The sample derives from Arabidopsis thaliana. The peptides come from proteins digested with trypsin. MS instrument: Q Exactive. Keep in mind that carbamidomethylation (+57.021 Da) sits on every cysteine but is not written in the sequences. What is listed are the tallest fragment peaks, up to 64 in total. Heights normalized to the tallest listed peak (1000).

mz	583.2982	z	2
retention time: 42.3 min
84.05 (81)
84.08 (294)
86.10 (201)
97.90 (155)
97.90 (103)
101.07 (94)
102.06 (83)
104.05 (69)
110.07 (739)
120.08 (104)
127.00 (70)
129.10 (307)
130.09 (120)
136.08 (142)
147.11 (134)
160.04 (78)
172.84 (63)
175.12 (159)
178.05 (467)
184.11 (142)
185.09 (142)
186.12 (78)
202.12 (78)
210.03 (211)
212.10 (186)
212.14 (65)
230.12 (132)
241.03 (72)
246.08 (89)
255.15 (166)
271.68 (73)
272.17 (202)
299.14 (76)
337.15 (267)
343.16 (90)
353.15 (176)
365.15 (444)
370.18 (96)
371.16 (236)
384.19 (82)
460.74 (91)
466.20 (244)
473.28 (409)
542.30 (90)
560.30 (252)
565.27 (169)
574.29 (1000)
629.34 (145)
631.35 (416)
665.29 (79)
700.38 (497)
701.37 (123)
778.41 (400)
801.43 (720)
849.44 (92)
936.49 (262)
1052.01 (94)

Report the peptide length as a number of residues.
It has 12 residues.

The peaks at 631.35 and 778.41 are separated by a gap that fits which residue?
The two peaks differ by 147.06; this matches phenylalanine (F), residue mass 147.07.

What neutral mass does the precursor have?
The value is 1164.582 Da, the product of (m/z − 1.00728) and 2.

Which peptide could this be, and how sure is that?
QTSAFASPGATK - 99%

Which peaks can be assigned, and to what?
147.11: y_1, 473.28: y_5, 560.30: y_6, 631.35: y_7, 778.41: y_8, 849.44: y_9, 936.49: y_10, 230.12: b_2, 129.10: y_1-H2O, 130.09: y_1-NH3, 542.30: y_6-H2O, 212.10: b_2-H2O, 299.14: b_3-H2O, 370.18: b_4-H2O, 371.16: b_4-NH3, 101.07: a_1, 202.12: a_2, 574.29: precursor-H2O^2+, 84.05: imm(Q-NH3), 84.08: imm(K-NH3), 120.08: imm(F)

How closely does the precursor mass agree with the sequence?
Error in ppm: +3.7 (calculated m/z 583.2960).

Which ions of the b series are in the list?
b2.